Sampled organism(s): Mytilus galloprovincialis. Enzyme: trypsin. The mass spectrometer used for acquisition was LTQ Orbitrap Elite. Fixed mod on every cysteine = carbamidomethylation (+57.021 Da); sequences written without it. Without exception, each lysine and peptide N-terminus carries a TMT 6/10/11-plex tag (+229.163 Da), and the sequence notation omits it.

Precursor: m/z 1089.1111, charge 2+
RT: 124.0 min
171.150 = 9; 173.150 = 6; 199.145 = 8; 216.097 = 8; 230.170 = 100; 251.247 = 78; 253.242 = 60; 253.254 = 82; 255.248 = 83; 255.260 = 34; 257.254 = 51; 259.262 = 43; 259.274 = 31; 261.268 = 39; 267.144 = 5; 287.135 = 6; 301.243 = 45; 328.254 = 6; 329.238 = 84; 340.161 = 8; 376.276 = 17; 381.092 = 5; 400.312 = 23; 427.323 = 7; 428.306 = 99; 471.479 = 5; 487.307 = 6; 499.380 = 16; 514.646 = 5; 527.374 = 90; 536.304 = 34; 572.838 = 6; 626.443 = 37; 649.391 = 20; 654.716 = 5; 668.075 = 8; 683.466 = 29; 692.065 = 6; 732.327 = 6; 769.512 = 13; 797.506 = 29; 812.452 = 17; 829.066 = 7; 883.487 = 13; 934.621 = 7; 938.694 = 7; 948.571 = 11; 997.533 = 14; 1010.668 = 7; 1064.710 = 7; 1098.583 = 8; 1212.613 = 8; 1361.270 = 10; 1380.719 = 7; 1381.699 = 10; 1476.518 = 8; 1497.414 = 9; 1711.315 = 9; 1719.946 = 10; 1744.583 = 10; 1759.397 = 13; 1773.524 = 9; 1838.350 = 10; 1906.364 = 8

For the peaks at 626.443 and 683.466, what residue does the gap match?
The gap is 57.023, which matches glycine (G), residue mass 57.021.

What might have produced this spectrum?
VVVVGNPANTNAYICK - very strong

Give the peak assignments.
ion	m/z
y1	376.276
y2	536.304
y3	649.391
y4	812.452
y5	883.487
y6	997.533
y7	1098.583
y8	1212.613
y10	1380.719
b1	329.238
b2	428.306
b3	527.374
b4	626.443
b5	683.466
b6	797.506
b8-NH3	948.571
a1	301.243
a2	400.312
a3	499.380
a6	769.512
internal VV-CO	171.150
internal VV	199.145
internal NT	216.097
internal ANT	287.135
internal GNPA	340.161
tag ion	230.170